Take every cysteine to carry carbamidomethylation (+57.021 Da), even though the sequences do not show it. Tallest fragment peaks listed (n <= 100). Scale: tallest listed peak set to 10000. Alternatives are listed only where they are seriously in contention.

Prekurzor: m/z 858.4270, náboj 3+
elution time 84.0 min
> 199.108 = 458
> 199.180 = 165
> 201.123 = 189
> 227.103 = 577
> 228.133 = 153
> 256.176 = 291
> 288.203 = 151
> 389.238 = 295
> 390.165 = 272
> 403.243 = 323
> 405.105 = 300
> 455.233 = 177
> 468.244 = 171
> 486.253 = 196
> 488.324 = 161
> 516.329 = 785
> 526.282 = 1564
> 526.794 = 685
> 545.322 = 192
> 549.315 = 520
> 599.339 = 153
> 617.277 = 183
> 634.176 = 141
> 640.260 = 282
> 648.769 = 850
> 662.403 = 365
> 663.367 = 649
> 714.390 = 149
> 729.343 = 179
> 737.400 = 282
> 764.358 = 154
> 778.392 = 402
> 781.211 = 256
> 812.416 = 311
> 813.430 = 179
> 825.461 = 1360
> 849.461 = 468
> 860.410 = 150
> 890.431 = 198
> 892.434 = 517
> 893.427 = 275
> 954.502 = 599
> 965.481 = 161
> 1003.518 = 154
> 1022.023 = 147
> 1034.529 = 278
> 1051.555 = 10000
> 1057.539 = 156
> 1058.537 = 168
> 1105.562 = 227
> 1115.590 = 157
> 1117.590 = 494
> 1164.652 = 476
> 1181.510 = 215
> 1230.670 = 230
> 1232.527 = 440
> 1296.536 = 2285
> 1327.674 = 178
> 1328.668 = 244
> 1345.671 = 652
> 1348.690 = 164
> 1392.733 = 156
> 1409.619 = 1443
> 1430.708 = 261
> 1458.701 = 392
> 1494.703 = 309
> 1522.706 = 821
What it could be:
1. RVFIM[+15.9949]DNCEDLIPEYLNFIR: 0.99
Modifications: oxidation on M5 | Elemental formula: C115H177N29O34S2 | Mass error: +5.3 ppm | Share of listed intensity explained: 75% | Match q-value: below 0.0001 | Measured neutral mass: 2572.259 Da | Residues whose order the peaks leave open: R1-V2, C8-E9, N17-F18, I19-R20
Ion assignments: 199.11 is int. PE-CO, 227.10 is int. PE, 228.13 is int. LN, 256.18 is b2, 288.20 is y2, 390.17 is int. PEY, 403.24 is b3, 405.11 is int. CED, 516.33 is b4, 526.28 is y8(2+), 549.32 is y4, 640.26 is b10-NH3(2+), 648.77 is b10(2+), 662.40 is y5, 663.37 is b5, 714.39 is b6-CH4SO, 764.36 is int. PEYLNF, 778.39 is b6, 825.46 is y6, 892.43 is b7, 954.50 is y7, 1034.53 is y8-NH3, 1051.56 is y8, 1164.65 is y9, 1181.51 is b9, 1296.54 is b10, 1392.73 is y11, 1409.62 is b11, 1458.70 is b12-CH4SO, 1494.70 is a12, 1522.71 is b12
Likely interfering peptide: ELKDICADILGVLEK/2 at m/z 858.47, with 389.24 is y3, 486.25 is b4, 599.34 is b5, 1117.59 is y10, 1230.67 is y11

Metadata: This one is from Nasonia vitripennis. The digestion used trypsin. Data were collected on Q Exactive HF.